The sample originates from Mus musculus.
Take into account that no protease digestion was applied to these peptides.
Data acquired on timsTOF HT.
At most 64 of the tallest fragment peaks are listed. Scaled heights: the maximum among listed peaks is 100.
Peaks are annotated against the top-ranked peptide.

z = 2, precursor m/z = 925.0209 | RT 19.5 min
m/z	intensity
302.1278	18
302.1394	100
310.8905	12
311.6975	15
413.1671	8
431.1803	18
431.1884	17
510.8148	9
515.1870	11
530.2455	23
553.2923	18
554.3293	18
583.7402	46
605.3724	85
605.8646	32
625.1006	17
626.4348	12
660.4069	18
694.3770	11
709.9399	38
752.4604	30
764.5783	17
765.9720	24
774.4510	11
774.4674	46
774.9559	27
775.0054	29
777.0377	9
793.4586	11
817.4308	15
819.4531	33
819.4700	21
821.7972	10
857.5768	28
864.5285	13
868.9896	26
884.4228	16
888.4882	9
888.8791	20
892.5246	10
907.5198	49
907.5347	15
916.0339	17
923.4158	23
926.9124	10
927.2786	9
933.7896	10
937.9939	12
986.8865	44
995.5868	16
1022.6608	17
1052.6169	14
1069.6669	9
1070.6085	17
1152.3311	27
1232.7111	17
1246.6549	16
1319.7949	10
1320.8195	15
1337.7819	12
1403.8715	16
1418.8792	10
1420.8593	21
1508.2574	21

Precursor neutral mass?
Neutral mass: 1848.027 Da; formula: (m/z − 1.00728) × 2.

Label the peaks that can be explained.
y3 302.1394, b14++ 774.4674, b13++ 709.9399, y5 530.2455, b10++ 554.3293, y4 431.1803, b12++ 660.4069, precursor-H2O++ 916.0339, a8 864.5285, b7 793.4586, b12 1319.7949, b13 1418.8792, b8 892.5246, b9++ 510.8148, y4-H2O 413.1671

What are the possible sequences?
LVHKDTVVKSVIVEPEG
Assignment confidence: good, 90%

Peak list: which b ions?
b7, b8, b9, b10, b12, b13 and b14.